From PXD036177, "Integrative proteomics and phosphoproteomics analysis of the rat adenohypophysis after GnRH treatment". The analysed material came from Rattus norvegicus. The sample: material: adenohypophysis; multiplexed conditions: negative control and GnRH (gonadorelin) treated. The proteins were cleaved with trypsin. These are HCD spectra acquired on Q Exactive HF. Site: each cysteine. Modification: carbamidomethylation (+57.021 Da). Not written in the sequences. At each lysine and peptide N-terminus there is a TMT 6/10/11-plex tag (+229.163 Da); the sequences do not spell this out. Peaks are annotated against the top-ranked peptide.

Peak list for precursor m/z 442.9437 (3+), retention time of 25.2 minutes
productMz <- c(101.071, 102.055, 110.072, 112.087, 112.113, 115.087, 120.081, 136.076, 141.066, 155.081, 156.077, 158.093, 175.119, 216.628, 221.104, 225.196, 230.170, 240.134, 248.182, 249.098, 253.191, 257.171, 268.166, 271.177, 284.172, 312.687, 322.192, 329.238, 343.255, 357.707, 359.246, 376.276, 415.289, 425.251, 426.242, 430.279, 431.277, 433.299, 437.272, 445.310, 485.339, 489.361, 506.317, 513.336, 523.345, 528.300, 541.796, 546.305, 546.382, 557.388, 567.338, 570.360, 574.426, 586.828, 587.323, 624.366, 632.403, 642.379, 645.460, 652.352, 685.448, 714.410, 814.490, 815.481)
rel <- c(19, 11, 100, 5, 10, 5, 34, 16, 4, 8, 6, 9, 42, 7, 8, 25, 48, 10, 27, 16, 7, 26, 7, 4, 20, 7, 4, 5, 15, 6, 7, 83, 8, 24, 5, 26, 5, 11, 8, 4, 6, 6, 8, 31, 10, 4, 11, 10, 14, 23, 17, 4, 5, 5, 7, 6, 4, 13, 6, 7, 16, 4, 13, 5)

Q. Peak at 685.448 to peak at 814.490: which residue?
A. Spacing 129.042 -> glutamate (E), residue mass 129.043.

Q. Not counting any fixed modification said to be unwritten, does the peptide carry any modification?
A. No, nothing to report.

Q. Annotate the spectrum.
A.
110.072 immonium H
376.276 y1
230.170 whole tag
513.336 y2
257.171 y2^2
557.388 b3
101.071 immonium Q
685.448 b4
343.255 b1
814.490 b5
642.379 y3
102.055 immonium E
437.272 p-NH3^3
359.246 y1-NH3
312.687 y3-H2O^2
624.366 y3-H2O

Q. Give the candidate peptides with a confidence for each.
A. LTLQEHK
P(correct): 0.95
Could also be: nothing close

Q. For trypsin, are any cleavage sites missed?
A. No missed sites.